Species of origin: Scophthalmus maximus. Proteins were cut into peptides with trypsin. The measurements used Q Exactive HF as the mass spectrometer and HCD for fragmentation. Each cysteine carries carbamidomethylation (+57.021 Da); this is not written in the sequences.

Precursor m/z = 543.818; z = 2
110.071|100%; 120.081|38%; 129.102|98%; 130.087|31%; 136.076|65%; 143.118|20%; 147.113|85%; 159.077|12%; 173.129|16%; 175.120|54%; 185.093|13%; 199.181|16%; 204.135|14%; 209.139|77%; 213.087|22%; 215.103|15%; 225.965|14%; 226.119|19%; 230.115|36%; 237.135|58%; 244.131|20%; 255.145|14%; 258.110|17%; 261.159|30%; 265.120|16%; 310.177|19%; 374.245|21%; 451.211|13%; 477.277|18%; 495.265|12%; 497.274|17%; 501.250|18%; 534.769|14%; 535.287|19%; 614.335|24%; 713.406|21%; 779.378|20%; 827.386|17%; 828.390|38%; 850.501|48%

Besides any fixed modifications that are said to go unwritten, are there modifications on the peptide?
No modifications to list.

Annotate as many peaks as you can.
| m/z | ion |
|---|---|
| 110.071 | immonium H |
| 129.102 | y(1)-H2O+ |
| 147.113 | y(1)+ |
| 209.139 | a(2)+ |
| 136.076 | immonium Y |
| 237.135 | b(2)+ |
| 850.501 | y(7)+ |
| 130.087 | y(1)-NH3+ |
| 261.159 | y(2)+ |
| 614.335 | b(5)+ |
| 713.406 | b(6)+ |
| 374.245 | y(3)+ |
| 244.131 | y(2)-NH3+ |
| 501.250 | b(4)+ |
| 477.277 | VTYL internal |
| 265.120 | TY internal |

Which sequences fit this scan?
HVTYLVLNK (0.99)

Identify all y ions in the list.
y1, y2, y3 and y7.